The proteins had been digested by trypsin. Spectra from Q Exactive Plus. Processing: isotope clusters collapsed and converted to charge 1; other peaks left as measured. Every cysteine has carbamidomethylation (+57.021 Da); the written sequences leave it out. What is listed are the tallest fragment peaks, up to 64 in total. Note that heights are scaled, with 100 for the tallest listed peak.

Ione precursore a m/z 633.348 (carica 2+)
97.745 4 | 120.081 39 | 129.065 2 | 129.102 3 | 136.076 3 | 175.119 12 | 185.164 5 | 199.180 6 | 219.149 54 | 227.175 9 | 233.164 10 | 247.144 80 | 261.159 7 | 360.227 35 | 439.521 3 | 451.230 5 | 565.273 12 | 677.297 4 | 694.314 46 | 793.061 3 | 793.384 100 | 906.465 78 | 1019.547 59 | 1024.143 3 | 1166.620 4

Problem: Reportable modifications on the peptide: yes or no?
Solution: No modification to report.

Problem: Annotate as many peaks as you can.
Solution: y1 +R (175.12), y3 +FE (451.23), y4 +N (565.27), y5 +E (694.31), y6 +V (793.38), y7 +L (906.47), y8 +L (1019.55), y9 +F (1166.62), b2 +VF (247.14), b3 +L (360.23), a2 (219.15), int(LL-CO) (199.18), int(LL) (227.18), int(FL-CO) (233.16), int(FL) (261.16), immonium F (120.08)

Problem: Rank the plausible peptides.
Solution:
  VFLLVENFER, probability 99%